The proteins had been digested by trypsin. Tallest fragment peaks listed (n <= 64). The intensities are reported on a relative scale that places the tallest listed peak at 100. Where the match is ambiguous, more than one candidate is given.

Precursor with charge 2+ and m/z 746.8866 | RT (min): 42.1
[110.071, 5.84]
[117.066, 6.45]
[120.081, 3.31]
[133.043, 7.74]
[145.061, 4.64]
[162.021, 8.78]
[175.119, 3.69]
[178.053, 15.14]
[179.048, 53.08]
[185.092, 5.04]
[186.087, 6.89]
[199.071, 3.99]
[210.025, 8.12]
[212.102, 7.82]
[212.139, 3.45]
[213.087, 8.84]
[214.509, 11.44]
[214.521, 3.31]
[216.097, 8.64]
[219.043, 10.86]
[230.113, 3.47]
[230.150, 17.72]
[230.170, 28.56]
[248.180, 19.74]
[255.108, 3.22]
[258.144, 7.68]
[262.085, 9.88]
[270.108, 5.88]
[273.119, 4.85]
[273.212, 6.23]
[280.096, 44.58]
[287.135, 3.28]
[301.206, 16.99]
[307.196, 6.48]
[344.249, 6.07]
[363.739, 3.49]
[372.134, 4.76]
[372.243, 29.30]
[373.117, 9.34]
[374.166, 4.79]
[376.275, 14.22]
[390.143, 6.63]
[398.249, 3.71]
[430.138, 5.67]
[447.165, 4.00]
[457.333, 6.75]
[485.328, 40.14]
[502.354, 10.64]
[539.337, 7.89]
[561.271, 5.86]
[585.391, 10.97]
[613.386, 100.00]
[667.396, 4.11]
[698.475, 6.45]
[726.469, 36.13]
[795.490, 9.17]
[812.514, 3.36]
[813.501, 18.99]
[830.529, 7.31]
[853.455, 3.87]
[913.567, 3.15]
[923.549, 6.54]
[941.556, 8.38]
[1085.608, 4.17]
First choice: [+229.1629]-AALQISQSGQTC[+57.0215]
Probability correct: 99%
PTMs: a TMT 6/10/11-plex tag on the N-terminus and carbamidomethylation on C12; Explained intensity: 69%; Bond coverage: 10 of 11; Termini: one end was not made by the enzyme
Assignments:
y1+ 179.048
y2+ 280.096
b1+ 301.206
b2+ 372.243
b3+ 485.328
b4+ 613.386
b5+ 726.469
b6+ 813.501
b7+ 941.556
b9+ 1085.608
y2-H2O+ 262.085
y3-H2O+ 390.143
y4-H2O+ 447.165
b6-H2O+ 795.490
b7-H2O+ 923.549
a1+ 273.212
a2+ 344.249
a3+ 457.333
a4+ 585.391
a5+ 698.475
a7+ 913.567
int(SG-CO) 117.066
int(SG) 145.061
int(GQ) 186.087
int(QT-H2O) 212.102
int(SQ) 216.097
int(QT) 230.113
int(QSG-H2O) 255.108
int(QSG) 273.119
int(GQT) 287.135
int(SGQT) 374.166
imm. C(cam) 133.043
tag ion 230.170